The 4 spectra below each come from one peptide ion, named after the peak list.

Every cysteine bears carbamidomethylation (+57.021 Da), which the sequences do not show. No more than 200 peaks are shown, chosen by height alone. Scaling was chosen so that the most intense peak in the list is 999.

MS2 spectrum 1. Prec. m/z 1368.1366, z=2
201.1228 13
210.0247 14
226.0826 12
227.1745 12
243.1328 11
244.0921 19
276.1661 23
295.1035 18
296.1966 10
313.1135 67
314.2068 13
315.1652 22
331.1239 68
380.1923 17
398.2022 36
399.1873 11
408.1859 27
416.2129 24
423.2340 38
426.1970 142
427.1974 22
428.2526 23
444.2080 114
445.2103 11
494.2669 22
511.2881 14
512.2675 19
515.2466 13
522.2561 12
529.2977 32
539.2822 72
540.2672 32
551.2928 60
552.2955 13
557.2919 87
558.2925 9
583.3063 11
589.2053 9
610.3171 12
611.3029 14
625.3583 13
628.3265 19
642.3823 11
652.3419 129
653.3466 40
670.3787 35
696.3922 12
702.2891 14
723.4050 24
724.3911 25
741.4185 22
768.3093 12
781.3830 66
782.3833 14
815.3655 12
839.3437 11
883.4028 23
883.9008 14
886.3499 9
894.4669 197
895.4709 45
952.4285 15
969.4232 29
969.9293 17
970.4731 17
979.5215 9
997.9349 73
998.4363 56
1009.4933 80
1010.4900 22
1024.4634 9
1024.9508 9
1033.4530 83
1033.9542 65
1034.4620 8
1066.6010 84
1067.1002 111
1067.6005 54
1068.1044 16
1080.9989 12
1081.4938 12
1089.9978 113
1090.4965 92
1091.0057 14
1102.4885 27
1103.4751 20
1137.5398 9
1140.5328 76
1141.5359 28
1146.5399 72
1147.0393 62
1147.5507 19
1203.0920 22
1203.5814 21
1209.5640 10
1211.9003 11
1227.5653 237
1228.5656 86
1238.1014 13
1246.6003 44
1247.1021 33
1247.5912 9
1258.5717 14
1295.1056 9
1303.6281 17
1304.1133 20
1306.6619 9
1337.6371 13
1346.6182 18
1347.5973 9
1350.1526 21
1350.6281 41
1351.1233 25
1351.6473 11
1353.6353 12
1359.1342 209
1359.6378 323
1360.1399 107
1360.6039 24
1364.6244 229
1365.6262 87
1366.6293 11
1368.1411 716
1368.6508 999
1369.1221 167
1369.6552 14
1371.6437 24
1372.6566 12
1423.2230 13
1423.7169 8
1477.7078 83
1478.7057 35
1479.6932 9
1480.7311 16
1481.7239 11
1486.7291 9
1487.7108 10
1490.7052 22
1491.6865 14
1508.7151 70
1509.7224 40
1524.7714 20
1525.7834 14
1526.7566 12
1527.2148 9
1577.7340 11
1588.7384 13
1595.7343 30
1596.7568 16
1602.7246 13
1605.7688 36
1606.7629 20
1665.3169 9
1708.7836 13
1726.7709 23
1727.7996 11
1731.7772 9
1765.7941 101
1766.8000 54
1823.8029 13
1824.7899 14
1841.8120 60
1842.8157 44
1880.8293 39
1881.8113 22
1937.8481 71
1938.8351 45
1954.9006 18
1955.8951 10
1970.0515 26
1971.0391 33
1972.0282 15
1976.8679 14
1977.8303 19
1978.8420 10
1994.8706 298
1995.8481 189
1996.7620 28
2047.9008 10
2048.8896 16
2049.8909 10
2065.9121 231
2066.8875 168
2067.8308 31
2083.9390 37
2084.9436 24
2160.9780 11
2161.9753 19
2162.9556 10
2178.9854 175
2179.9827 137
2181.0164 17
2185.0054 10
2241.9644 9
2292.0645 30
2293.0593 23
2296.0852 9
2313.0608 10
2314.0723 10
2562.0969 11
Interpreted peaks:
- 276.1661: y2 +TR
- 423.2340: y3 +F
- 494.2669: y4 +A
- 551.2928: y5 +G
- 652.3419: y6 +T
- 781.3830: y7 +E
- 894.4669: y8 +L
- 1009.4933: y9 +D
- 1140.5328: y10 +M
- 1227.5653: y11 +S
- 1364.6244: y12 +H
- 1477.7078: y13 +L
- 1605.7688: y14 +Q
- 1765.7941: y15 +C
- 883.4028: y15^2
- 1880.8293: y16 +D
- 1937.8481: y17 +G
- 969.4232: y17^2
- 1994.8706: y18 +G
- 997.9349: y18^2
- 2065.9121: y19 +A
- 1033.4530: y19^2
- 2178.9854: y20 +L
- 1089.9978: y20^2
- 2292.0645: y21 +I
- 1146.5399: y21^2
- 1203.0920: y22^2 +L
- 1246.6003: y23^2 +S
- 1303.6281: y24^2 +N
- 244.0921: b2 +EN
- 331.1239: b3 +S
- 444.2080: b4 +L
- 557.2919: b5 +I
- 670.3787: b6 +L
- 741.4185: b7 +A
- 970.4731: b10 +GGD
- 1258.5717: b12 +CQ
- 1371.6437: b13 +L
- 1508.7151: b14 +H
- 1595.7343: b15 +S
- 1726.7709: b16 +M
- 1841.8120: b17 +D
- 1954.9006: b18 +L
- 2083.9390: b19 +E
- 2185.0054: b20 +T
- 2313.0608: b22 +GA
- 1209.5640: y11-18
- 1346.6182: y12-18
- 1347.5973: y12-17
- 1588.7384: y14-17
- 1976.8679: y18-18
- 1977.8303: y18-17
- 2047.9008: y19-18
- 2048.8896: y19-17
- 1024.9508: y19-17^2
- 2160.9780: y20-18
- 2161.9753: y20-17
- 1080.9989: y20-18^2
- 1137.5398: y21-18^2
- 1295.1056: y24-17^2
- 226.0826: b2-18
- 313.1135: b3-18
- 426.1970: b4-18
- 539.2822: b5-18
- 540.2672: b5-17
- 723.4050: b7-18
- 724.3911: b7-17
- 1353.6353: b13-18
- 1490.7052: b14-18
- 1491.6865: b14-17
- 1577.7340: b15-18
- 1708.7836: b16-18
- 1823.8029: b17-18
- 416.2129: a4
- 529.2977: a5
- 642.3823: a6
- 1480.7311: a14
- 1359.1342: p-18^2
- 1368.1411: p^2
- 201.1228: int SL
- 227.1745: int LI
- 243.1328: int LE
- 296.1966: int SLI-18
- 314.2068: int SLI
- 315.1652: int NSL
- 428.2526: int NSLI
- 427.1974: b4-18 isotope
- 445.2103: b4 isotope
- 552.2955: y5 isotope
- 558.2925: b5 isotope
- 653.3466: y6 isotope
- 782.3833: y7 isotope
- 883.9008: y15^2 isotope
- 895.4709: y8 isotope
- 969.9293: y17^2 isotope
- 998.4363: y18^2 isotope
- 1010.4900: y9 isotope
- 1033.9542: y19^2 isotope
- 1034.4620: y19^2 2nd isotope
- 1081.4938: y20-18^2 isotope
- 1090.4965: y20^2 isotope
- 1091.0057: y20^2 2nd isotope
- 1141.5359: y10 isotope
- 1147.0393: y21^2 isotope
- 1147.5507: y21^2 2nd isotope
- 1203.5814: y22^2 isotope
- 1228.5656: y11 isotope
- 1247.1021: y23^2 isotope
- 1247.5912: y23^2 2nd isotope
- 1304.1133: y24^2 isotope
- 1359.6378: p-18^2 isotope
- 1360.1399: p-18^2 2nd isotope
- 1365.6262: y12 isotope
- 1366.6293: y12 2nd isotope
- 1368.6508: p^2 isotope
- 1372.6566: b13 isotope
- 1478.7057: y13 isotope
- 1479.6932: y13 2nd isotope
- 1481.7239: a14 isotope
- 1509.7224: b14 isotope
- 1596.7568: b15 isotope
- 1606.7629: y14 isotope
- 1727.7996: b16 isotope
- 1766.8000: y15 isotope
- 1824.7899: b17-18 isotope
- 1842.8157: b17 isotope
- 1881.8113: y16 isotope
- 1938.8351: y17 isotope
- 1955.8951: b18 isotope
- 1978.8420: y18-17 isotope
- 1995.8481: y18 isotope
- 2049.8909: y19-17 isotope
- 2066.8875: y19 isotope
- 2084.9436: b19 isotope
- 2162.9556: y20-17 isotope
- 2179.9827: y20 isotope
- 2181.0164: y20 2nd isotope
- 2293.0593: y21 isotope
- 2314.0723: b22 isotope
Peptide call: ENSLILAGGDCQLHSMDLETGAFTR - 99%

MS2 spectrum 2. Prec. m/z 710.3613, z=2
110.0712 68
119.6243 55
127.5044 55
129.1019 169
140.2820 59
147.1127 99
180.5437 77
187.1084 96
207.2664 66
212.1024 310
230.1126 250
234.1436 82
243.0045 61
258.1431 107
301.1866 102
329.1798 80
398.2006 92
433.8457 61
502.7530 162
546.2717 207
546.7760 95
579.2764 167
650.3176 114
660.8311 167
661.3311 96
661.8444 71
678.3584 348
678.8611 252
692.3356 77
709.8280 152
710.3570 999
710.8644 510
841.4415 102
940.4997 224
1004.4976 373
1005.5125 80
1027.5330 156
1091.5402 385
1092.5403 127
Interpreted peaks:
- 147.1127: y1 +K
- 234.1436: y2 +S
- 579.2764: y5 +PM[Oxidation]T
- 650.3176: y6 +A
- 1004.4976: y9 +PEK
- 502.7530: y9^2
- 1091.5402: y10 +S
- 546.2717: y10^2
- 230.1126: b3 +ASA
- 329.1798: b4 +V
- 841.4415: b9
- 129.1019: y1-18
- 940.4997: y9-64
- 1027.5330: y10-64
- 212.1024: b3-18
- 398.2006: b5-18
- 301.1866: a4
- 678.3584: p-64^2
- 710.3570: p^2
- 187.1084: int VS
- 258.1431: int EK
- 546.7760: y10^2 isotope
- 678.8611: p-64^2 isotope
- 710.8644: p^2 isotope
- 1005.5125: y9 isotope
- 1092.5403: y10 isotope
Peptide call: ASAVSPEKAPM[Oxidation]TSK - 99%

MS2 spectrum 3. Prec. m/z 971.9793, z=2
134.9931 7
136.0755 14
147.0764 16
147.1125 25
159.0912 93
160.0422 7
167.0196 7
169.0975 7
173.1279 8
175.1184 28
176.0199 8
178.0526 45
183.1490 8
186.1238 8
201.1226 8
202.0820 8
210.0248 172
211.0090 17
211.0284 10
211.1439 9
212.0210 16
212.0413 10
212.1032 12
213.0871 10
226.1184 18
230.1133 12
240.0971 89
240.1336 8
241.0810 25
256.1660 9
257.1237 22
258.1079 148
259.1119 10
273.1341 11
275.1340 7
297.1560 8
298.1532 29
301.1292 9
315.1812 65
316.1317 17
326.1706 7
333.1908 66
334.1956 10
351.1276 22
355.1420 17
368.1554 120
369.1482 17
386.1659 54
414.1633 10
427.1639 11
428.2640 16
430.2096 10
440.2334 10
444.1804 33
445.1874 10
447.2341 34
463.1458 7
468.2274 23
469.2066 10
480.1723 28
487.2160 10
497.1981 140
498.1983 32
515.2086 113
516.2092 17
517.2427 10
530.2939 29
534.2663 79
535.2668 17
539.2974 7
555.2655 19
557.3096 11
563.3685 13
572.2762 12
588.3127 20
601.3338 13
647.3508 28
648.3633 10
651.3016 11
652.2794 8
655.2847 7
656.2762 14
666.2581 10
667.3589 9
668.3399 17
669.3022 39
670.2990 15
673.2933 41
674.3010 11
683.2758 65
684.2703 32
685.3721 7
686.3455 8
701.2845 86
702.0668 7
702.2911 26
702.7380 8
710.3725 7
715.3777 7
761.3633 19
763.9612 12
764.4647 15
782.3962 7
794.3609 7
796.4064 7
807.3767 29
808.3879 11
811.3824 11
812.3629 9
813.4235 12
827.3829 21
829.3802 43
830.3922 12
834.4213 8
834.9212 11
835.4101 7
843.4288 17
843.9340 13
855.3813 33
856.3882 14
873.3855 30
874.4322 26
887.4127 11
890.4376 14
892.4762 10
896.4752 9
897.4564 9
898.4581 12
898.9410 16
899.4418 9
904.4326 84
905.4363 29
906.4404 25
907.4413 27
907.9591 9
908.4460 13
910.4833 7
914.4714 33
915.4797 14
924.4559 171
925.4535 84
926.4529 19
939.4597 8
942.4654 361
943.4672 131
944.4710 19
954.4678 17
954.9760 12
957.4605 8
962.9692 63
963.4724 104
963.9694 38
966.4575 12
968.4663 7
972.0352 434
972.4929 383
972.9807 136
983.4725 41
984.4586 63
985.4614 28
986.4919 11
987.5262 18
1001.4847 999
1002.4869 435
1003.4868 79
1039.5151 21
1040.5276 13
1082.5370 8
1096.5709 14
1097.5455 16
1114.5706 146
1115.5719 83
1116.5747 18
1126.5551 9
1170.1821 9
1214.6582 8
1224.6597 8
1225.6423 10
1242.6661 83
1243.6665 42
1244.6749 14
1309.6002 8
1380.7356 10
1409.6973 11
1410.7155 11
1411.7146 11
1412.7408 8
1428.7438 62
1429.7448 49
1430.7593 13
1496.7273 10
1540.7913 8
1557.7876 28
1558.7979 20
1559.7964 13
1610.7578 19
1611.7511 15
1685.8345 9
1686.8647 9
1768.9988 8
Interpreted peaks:
- 147.1125: y1 +K
- 333.1908: y2 +W
- 447.2341: y3 +N
- 534.2663: y4 +S
- 647.3508: y5 +I
- 807.3767: y6 +C
- 904.4326: y7 +P
- 1001.4847: y8 +P
- 1114.5706: y9 +I
- 1242.6661: y10 +K
- 1428.7438: y11 +W
- 1557.7876: y12 +E
- 1685.8345: y13 +Q
- 843.4288: y13^2
- 258.1079: b2 +EQ
- 386.1659: b3 +Q
- 515.2086: b4 +E
- 701.2845: b5 +W
- 829.3802: b6 +K
- 942.4654: b7 +I
- 1039.5151: b8 +P
- 1409.6973: b11 +PCI
- 1496.7273: b12 +S
- 1610.7578: b13 +N
- 315.1812: y2-18
- 430.2096: y3-17
- 517.2427: y4-17
- 887.4127: y7-17
- 983.4725: y8-18
- 984.4586: y8-17
- 1096.5709: y9-18
- 1097.5455: y9-17
- 1224.6597: y10-18
- 1225.6423: y10-17
- 834.4213: y13-18^2
- 834.9212: y13-17^2
- 898.4581: y14-18^2
- 240.0971: b2-18
- 241.0810: b2-17
- 368.1554: b3-18
- 497.1981: b4-18
- 683.2758: b5-18
- 812.3629: b6-17
- 924.4559: b7-18
- 230.1133: a2
- 487.2160: a4
- 673.2933: a5
- 914.4714: a7
- 962.9692: p-18^2
- 963.4724: p-17^2
- 173.1279: int IS-28
- 183.1490: int IP-28
- 201.1226: int IS
- 202.0820: int SN
- 211.1439: int IP
- 257.1237: int QQ
- 273.1341: int NW-28
- 301.1292: int NW
- 316.1317: int EW
- 355.1420: int PPC
- 428.2640: int WKI
- 444.1804: int QEW
- 468.2274: int IPPC
- 555.2655: int PPCIS
- 557.3096: int EWKI
- 572.2762: int QEWK
- 669.3022: int PPCISN
- 159.0912: immonium W
- 259.1119: b2 isotope
- 334.1956: y2 isotope
- 445.1874: int QEW isotope
- 498.1983: b4-18 isotope
- 516.2092: b4 isotope
- 535.2668: y4 isotope
- 648.3633: y5 isotope
- 670.2990: int PPCISN isotope
- 674.3010: a5 isotope
- 684.2703: b5-18 isotope
- 702.2911: b5 isotope
- 808.3879: y6 isotope
- 830.3922: b6 isotope
- 835.4101: y13-17^2 isotope
- 843.9340: y13^2 isotope
- 905.4363: y7 isotope
- 906.4404: y7 2nd isotope
- 907.4413: y7 3rd isotope
- 915.4797: a7 isotope
- 925.4535: b7-18 isotope
- 926.4529: b7-18 2nd isotope
- 943.4672: b7 isotope
- 944.4710: b7 2nd isotope
- 963.9694: p-17^2 isotope
- 985.4614: y8-17 isotope
- 1002.4869: y8 isotope
- 1003.4868: y8 2nd isotope
- 1040.5276: b8 isotope
- 1115.5719: y9 isotope
- 1116.5747: y9 2nd isotope
- 1243.6665: y10 isotope
- 1244.6749: y10 2nd isotope
- 1410.7155: b11 isotope
- 1411.7146: b11 2nd isotope
- 1412.7408: b11 3rd isotope
- 1429.7448: y11 isotope
- 1430.7593: y11 2nd isotope
- 1558.7979: y12 isotope
- 1559.7964: y12 2nd isotope
- 1611.7511: b13 isotope
- 1686.8647: y13 isotope
Peptide call: EQQEWKIPPCISNWK - 99%

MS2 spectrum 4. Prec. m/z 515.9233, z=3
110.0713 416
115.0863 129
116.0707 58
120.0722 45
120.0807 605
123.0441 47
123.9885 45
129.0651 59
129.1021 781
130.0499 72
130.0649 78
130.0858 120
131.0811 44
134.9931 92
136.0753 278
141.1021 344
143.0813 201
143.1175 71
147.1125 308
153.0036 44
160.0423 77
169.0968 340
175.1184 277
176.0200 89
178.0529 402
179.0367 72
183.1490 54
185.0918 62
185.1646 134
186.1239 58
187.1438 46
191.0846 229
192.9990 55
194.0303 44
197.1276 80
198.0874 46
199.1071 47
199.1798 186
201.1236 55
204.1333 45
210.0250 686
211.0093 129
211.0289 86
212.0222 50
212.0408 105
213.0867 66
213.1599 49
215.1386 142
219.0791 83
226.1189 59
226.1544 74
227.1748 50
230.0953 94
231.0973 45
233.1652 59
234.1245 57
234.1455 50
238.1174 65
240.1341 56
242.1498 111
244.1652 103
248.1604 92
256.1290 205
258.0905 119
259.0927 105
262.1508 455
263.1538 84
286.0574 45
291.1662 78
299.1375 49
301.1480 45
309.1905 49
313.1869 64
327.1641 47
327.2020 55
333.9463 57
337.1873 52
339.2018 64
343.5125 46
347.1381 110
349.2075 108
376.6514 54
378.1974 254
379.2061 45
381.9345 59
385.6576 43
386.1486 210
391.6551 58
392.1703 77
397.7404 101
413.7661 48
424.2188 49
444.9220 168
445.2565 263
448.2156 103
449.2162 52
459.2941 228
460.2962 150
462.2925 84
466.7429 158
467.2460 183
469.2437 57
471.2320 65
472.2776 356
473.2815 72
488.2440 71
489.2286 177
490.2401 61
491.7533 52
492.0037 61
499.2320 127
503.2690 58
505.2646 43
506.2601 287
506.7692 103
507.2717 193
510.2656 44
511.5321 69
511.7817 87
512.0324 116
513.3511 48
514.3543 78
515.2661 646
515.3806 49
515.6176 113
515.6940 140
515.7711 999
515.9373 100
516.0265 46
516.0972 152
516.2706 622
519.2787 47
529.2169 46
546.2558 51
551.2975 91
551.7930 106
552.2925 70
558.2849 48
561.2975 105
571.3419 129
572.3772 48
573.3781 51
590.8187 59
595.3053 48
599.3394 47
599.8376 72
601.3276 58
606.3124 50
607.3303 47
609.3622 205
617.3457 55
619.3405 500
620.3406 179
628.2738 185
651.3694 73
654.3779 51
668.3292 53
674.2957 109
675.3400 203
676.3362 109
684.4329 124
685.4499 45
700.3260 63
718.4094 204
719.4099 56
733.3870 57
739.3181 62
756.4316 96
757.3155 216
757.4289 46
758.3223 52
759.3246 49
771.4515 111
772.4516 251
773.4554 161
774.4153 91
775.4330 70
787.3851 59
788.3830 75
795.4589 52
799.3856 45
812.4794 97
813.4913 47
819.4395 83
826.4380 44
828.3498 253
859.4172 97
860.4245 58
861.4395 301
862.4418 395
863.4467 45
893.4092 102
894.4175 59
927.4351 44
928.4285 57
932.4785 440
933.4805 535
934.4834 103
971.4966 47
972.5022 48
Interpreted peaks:
- 147.1125: y1 +K
- 234.1455: y2 +S
- 291.1662: y3 +G
- 378.1974: y4 +S
- 506.2601: y5 +Q
- 619.3405: y6 +I
- 718.4094: y7 +V
- 258.0905: b2 +CP
- 386.1486: b3 +Q
- 499.2320: b4 +I
- 628.2738: b5 +E
- 757.3155: b6 +E
- 828.3498: b7 +A
- 129.1021: y1-18
- 130.0858: y1-17
- 488.2440: y5-18
- 489.2286: y5-17
- 601.3276: y6-18
- 230.0953: a2
- 471.2320: a4
- 379.2061: y4 isotope
- 490.2401: y5-17 isotope
- 507.2717: y5 isotope
- 620.3406: y6 isotope
- 719.4099: y7 isotope
- 758.3223: b6 isotope
- 759.3246: b6 2nd isotope
Peptide call: CPQIEEAVIQSGSK - 99%

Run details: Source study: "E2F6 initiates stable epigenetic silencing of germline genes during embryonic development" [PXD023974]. Material from Mus musculus was analysed. Mass spectrometer: Q Exactive Plus.